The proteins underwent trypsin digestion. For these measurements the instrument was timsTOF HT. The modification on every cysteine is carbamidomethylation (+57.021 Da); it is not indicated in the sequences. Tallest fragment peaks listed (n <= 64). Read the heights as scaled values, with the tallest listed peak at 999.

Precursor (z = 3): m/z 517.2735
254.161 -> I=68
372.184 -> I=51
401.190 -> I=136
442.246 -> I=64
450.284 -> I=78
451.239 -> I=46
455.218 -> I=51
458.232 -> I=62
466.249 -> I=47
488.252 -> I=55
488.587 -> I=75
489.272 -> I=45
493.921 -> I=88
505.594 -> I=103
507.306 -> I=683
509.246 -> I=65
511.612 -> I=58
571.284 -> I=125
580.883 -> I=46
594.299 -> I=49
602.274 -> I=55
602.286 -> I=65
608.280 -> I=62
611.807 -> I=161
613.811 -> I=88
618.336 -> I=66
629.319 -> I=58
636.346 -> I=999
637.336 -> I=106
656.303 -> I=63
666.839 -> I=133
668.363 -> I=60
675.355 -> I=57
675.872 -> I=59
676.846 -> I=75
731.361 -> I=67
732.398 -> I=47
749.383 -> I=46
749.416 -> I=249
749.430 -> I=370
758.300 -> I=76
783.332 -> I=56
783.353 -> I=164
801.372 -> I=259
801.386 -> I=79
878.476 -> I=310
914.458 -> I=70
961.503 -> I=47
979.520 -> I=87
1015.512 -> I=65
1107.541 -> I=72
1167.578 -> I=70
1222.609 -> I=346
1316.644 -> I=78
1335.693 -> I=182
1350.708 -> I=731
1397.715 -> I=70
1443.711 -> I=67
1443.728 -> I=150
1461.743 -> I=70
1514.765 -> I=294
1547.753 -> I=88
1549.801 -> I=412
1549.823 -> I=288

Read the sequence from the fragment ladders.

The precursor, m/z 517.2735 with charge state 3+, has neutral mass 1548.799 Da.

Beginning at water plus a proton (19.018), read the y ions from the C-terminus:
y(n) 450.284: +431.266 = an unassigned stretch
y(n) 507.306: +57.022 = G
y(n) 636.346: +129.040 = E
y(n) 749.430: +113.084 = L/I
y(n) 878.476: +129.046 = E
y(n) 979.520: +101.044 = T
y(n) 1222.609: +243.089 = a gap consistent with D + Q, or E + N, or G + W
y(n) 1350.708: +128.099 = K
From the last y ion up to MH+: 199.10 = a gap consistent with A + Q

b ladder, starting at 1.007 for a proton, read from the N-terminus:
b(n) 442.246: +441.239 = an unassigned stretch
b(n) 571.284: +129.038 = E
b(n) 801.372: +230.088 = a gap consistent with E + T
b(n) 914.458: +113.086 = L/I

Given the precursor mass, the b ion at 442.246 and the y ion at 1222.609 break bonds that are 114.04 apart: N

Putting the steps together: {199.10}KNETELEG{431.266}. This is not a full sequence. Leu and Ile weigh the same, so both are written L.

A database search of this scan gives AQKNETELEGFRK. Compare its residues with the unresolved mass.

199.10 = AQ (calculated 199.096)
431.266 = FRK (calculated 431.264)
Peptide mass: 1548.790 Da (calculated).

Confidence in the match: 99%
Peaks accounted for: y5 (636.346), y11 (1350.708), y4 (507.306), parent (1549.801), y6 (749.430), y10 (1222.609), y7 (878.476), b7 (801.372), b7-H2O (783.353), y10²⁺ (611.807), b7²⁺ (401.190), b5 (571.284), y8 (979.520), y3 (450.284), y12-NH3 (1461.743), b8 (914.458), y12-NH3²⁺ (731.361), y5-H2O (618.336), b4 (442.246), y6-NH3 (732.398), y8-H2O (961.503)